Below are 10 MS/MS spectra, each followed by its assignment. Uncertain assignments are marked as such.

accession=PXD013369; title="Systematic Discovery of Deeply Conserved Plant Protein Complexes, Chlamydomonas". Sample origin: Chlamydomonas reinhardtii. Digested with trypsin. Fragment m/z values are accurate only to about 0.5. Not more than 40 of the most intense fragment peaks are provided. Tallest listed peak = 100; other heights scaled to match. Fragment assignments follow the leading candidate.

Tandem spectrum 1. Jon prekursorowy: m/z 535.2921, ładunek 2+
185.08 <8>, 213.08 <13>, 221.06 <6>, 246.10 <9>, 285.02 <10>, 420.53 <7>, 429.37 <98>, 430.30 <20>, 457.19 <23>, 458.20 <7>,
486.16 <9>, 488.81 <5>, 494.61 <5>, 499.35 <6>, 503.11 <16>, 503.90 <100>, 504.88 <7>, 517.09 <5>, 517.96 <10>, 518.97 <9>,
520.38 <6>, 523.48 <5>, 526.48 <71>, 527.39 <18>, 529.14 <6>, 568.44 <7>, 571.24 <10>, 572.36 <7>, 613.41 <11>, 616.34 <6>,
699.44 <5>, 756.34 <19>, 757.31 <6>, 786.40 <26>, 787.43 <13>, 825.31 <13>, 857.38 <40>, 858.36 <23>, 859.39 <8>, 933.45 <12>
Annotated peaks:
185.08: a2+
213.08: b2+
429.37: y9++
457.19: y5+
458.20: y5+ 13C
499.35: b5+
526.48: prec-H2O++
571.24: y6+
613.41: b6+
699.44: y7+
756.34: y8+
757.31: y8+ 13C
857.38: y9+
858.36: y9+ 13C
Proposed sequence: LVTGQNPGAGR
ID confidence: confident, 99%
Elemental formula: C44H76N16O15
Share of listed intensity explained: 50%
Neutral mass: 1068.570 Da

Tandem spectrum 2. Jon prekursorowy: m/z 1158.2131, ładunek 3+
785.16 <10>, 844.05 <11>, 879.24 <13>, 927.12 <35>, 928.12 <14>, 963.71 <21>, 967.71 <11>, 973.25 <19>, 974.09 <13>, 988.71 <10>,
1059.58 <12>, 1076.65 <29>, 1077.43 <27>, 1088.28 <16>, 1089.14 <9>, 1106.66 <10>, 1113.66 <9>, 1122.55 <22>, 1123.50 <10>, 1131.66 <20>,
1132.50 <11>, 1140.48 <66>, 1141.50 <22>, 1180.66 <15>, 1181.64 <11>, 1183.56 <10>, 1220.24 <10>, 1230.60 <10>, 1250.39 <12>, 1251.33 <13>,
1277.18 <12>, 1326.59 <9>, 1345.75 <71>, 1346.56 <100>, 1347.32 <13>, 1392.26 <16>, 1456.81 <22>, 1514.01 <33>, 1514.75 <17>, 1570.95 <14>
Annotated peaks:
879.24: y18++
973.25: y20++
1088.28: y22++
1514.01: y29++
Proposed sequence: YGLLDEDDDYVDDGMGVQGEVAPAAAPLARPPR
ID confidence: possible, 60%
Neutral mass: 3471.617 Da

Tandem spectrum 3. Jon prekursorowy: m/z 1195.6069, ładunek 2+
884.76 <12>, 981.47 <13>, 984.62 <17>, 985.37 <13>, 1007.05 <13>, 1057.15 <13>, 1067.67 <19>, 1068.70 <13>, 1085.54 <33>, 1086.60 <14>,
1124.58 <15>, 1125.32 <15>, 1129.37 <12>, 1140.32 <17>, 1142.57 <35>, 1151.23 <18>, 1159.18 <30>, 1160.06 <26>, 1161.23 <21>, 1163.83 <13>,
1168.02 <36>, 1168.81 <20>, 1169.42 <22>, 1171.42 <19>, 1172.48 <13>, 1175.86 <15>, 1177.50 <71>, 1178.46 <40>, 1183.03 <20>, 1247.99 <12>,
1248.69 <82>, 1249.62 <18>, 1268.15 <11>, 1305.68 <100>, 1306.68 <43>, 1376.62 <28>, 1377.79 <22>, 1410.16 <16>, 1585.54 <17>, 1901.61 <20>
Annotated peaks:
981.47: y9+
1067.67: b10-H2O+
1068.70: b10-H2O+ 13C
1085.54: b10+
1086.60: b10+ 13C
1124.58: b11-H2O+
1142.57: b11+
1248.69: y12+
1249.62: y12+ 13C
1305.68: y13+
1306.68: y13+ 13C
1376.62: y14+
1377.79: y14+ 13C
Proposed sequence: ETTVVLEELAGPAVDVAYDVSGR
ID confidence: possible, 60%
Neutral mass: 2389.199 Da

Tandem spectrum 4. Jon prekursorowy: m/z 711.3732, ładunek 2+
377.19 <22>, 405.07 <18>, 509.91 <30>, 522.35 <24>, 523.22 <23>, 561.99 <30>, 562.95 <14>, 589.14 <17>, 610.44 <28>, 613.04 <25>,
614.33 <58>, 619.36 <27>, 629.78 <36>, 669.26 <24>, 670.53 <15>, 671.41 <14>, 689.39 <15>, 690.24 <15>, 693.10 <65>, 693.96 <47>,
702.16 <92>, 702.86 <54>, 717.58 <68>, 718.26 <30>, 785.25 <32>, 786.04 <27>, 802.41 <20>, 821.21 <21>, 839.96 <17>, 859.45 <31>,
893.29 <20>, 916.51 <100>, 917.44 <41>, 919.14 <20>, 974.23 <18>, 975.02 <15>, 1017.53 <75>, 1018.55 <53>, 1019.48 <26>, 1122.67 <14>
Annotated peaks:
377.19: a4+
405.07: b4+
610.44: y13-H2O++
614.33: y6+
619.36: y13++
689.39: b8-H2O+
702.16: prec-H2O++
802.41: y8+
859.45: y9+
916.51: y10+
917.44: y10+ 13C
1017.53: y11+
Proposed sequence: LAGYTGGSTPLTGAR
ID confidence: confident, 99%
Elemental formula: C61H100N18O21
Share of listed intensity explained: 40%
Neutral mass: 1420.732 Da

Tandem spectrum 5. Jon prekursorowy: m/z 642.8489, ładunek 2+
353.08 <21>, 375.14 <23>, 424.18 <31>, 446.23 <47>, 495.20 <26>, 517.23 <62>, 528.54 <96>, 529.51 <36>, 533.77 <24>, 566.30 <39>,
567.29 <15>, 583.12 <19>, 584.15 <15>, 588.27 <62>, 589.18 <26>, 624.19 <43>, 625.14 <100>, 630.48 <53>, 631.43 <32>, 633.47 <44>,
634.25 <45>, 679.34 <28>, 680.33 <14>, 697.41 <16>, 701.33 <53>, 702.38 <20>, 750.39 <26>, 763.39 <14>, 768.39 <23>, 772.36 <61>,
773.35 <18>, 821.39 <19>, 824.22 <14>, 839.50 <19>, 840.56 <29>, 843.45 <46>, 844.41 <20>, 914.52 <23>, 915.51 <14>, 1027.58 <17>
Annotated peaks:
353.08: b3-H2O+
375.14: y3+
424.18: b4-H2O+
446.23: y4+
495.20: b5-H2O+
517.23: y5+
566.30: b6-H2O+
588.27: y6+
589.18: y6+ 13C
633.47: prec-H2O++
679.34: b7-H2O+
697.41: b7+
701.33: y7+
702.38: y7+ 13C
750.39: b8-H2O+
768.39: b8+
772.36: y8+
773.35: y8+ 13C
821.39: b9-H2O+
839.50: b9+
843.45: y9+
844.41: y9+ 13C
914.52: y10+
915.51: y10+ 13C
1027.58: y11+
Proposed sequence: EQLAAALAAAEAR
ID confidence: confident, 99%
Elemental formula: C54H93N17O19
Share of listed intensity explained: 59%
Neutral mass: 1283.683 Da

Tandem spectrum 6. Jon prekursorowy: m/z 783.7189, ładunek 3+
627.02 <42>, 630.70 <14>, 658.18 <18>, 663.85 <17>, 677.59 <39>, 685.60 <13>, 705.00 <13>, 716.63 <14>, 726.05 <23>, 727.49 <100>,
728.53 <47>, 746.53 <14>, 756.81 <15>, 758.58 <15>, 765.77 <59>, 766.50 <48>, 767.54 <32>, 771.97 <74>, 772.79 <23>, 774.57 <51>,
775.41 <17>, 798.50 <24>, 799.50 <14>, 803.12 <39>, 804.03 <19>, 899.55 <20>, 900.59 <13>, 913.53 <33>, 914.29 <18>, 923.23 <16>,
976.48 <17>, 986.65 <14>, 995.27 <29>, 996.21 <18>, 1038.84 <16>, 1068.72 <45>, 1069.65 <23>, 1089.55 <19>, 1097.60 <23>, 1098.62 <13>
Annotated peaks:
726.05: b14++
727.49: y6+
728.53: y6+ 13C
746.53: b8+
798.50: y7+
799.50: y7+ 13C
899.55: y8+
900.59: y8+ 13C
976.48: b10+
986.65: y9+
1038.84: b20++
1089.55: b11+
Proposed sequence: IATAAGC[+57.0215]TMVIC[+57.0215]NSTAPENIVR
ID confidence: probable, 90%
Elemental formula: C96H165N29O33S3
Share of listed intensity explained: 29%
Neutral mass: 2348.135 Da

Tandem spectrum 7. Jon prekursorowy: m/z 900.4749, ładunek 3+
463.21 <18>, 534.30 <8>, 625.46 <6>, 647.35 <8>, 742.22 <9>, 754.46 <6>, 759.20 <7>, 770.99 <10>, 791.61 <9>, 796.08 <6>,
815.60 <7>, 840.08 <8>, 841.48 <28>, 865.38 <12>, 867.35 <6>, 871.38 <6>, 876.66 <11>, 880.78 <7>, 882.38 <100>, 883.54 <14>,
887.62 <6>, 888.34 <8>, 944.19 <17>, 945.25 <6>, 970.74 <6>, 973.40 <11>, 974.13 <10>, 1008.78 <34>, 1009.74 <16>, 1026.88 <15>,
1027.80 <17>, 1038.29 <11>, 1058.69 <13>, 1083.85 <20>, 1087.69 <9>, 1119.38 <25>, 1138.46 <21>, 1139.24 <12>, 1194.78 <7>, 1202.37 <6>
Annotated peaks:
463.21: y4+
534.30: y5+
625.46: b6+
647.35: y6+
754.46: b7+
867.35: y16++
970.74: b18++
973.40: y18++
1026.88: b19++
1038.29: y19++
1083.85: b20++
1087.69: y20++
1119.38: b21++ or y10+
Proposed sequence: LTVVLVEPDTNTNIAVEMLLAGC[+57.0215]AR
ID confidence: probable, 90%
Elemental formula: C116H199N31O38S2
Share of listed intensity explained: 27%
Neutral mass: 2698.403 Da

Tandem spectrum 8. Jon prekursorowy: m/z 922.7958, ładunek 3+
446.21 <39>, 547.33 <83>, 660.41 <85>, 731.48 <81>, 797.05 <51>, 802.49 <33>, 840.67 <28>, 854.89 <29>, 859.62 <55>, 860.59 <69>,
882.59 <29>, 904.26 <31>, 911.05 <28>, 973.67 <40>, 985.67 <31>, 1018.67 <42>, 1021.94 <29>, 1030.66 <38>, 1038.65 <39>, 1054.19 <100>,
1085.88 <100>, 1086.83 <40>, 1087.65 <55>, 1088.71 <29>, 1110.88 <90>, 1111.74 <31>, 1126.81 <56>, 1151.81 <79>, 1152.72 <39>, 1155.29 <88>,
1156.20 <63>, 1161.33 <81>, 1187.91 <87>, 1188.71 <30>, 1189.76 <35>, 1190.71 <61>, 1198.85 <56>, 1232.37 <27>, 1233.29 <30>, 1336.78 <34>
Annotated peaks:
446.21: y4+
547.33: y5+
660.41: y6+
731.48: y7+
797.05: b21++
802.49: y8+
840.67: b22++
859.62: y9+
882.59: b11+
973.67: y11+
1018.67: b28++
1030.66: y12+
1038.65: b13+
1054.19: b29++
1087.65: y13+
1088.71: y13+ 13C
1110.88: b30++
1151.81: b14+
1152.72: b14+ 13C
1161.33: b31++
1187.91: b32-H2O++
1198.85: y31++
1232.37: b33++
1233.29: y32-H2O++
1336.78: b17+
Proposed sequence: AVLSPDGGGGAGVLGGAGAGASGGGGGAALTAAER
ID confidence: probable, 90%
Elemental formula: C113H188N38O43
Share of listed intensity explained: 65%
Neutral mass: 2765.366 Da

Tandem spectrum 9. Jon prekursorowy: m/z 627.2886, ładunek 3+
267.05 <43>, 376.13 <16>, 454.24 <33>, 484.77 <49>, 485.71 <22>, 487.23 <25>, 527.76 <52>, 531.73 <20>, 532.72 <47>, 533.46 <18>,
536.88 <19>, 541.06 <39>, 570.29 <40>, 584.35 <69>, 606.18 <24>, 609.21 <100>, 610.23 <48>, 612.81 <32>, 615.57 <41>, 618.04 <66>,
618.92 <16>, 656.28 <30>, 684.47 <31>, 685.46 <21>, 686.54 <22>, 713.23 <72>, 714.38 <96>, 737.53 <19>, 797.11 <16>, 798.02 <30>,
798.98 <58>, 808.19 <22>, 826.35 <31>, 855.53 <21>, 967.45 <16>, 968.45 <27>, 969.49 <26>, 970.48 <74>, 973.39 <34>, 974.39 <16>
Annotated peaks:
454.24: b9++
487.23: y9++
527.76: b10++
536.88: y10++
584.35: b11++
612.81: b12++
656.28: y6+
713.23: y7+
808.19: b8+
826.35: y8+
855.53: y16++
973.39: y9+
974.39: y9+ 13C
Proposed sequence: AVHGDAQEVM[+15.9949]LGYSDSGK
ID confidence: probable, 90%
Elemental formula: C78H122N22O30S
Share of listed intensity explained: 31%
Neutral mass: 1878.844 Da

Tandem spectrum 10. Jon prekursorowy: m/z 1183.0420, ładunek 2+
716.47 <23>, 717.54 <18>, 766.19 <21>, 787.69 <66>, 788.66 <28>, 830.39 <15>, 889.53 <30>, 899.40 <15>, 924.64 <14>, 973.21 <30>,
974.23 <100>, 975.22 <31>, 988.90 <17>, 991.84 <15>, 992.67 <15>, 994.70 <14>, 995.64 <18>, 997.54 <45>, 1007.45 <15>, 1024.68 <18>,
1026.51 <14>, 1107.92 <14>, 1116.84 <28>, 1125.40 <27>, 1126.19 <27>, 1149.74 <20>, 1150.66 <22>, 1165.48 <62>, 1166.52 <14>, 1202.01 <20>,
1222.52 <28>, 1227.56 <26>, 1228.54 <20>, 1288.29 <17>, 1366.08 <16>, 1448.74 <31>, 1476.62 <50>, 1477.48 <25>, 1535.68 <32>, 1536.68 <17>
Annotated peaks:
787.69: b15++
830.39: b8+
889.53: y8+
899.40: b9-H2O+
997.54: y18++
1026.51: y9+
1125.40: y10+ or b11-H2O+
1222.52: y11+ or b12-H2O+
1448.74: y13+
1476.62: b14+
1477.48: b14+ 13C
1535.68: y14+
1536.68: y14+ 13C
Proposed sequence: DANAPTMESPEPVHPSFEAPKN
ID confidence: probable, 90%
Elemental formula: C102H153N27O36S
Share of listed intensity explained: 37%
Neutral mass: 2364.069 Da